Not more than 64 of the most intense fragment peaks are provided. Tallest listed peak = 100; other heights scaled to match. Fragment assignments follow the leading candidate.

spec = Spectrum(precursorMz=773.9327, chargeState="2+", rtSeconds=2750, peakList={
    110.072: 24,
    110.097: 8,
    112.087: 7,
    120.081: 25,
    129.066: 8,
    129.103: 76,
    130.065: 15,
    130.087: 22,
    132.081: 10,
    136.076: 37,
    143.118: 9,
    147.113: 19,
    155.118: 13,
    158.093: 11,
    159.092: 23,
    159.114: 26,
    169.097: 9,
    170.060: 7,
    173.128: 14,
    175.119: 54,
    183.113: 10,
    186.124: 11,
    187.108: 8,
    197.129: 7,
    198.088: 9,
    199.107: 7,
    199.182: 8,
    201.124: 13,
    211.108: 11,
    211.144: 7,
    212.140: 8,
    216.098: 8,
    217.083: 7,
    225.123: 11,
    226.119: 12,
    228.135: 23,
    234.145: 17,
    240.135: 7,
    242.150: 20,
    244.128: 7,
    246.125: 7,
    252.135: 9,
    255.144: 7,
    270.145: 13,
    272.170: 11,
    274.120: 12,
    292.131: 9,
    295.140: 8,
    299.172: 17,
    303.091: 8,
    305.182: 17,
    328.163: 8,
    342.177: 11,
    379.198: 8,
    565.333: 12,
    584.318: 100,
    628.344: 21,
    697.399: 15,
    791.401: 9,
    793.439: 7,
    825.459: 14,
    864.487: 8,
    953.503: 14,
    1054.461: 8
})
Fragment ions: 147.113: y1 +K | 234.145: y2 +S | 305.182: y3 +A | 565.333: y5 +FI | 793.439: y7 +LD | 864.487: y8 +A | 228.135: b2 +IN | 342.177: b3 +N | 129.103: y1-H2O | 130.087: y1-NH3 | 211.108: b2-NH3 | 120.081: imm F
Ranking:
* INNVNKALDFIASK (99%)
Modifications: none | Chemical formula: C69H115N19O21 | Calculated mass: 1545.8515 Da | Precursor error: -0.4 ppm | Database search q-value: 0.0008 | Neutral mass: 1545.851 Da

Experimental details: The biological material was derived from Homo sapiens. Human nucleus pulposus cells were used to immunoprecipitate endogenous TFEB in order to identify TFEB-binding proteins and check TFEB lysine methylation status in the context of intervertebral disc degeneration. The single deposited run is a processed search result of the TFEB co-immunoprecipitate. The sample: material: nucleus pulposus cells; extract: co-immunoprecipitate, SDS-PAGE in-gel digest. Digestion of the proteins employed trypsin. Instrument: Q Exactive; fragmentation: HCD.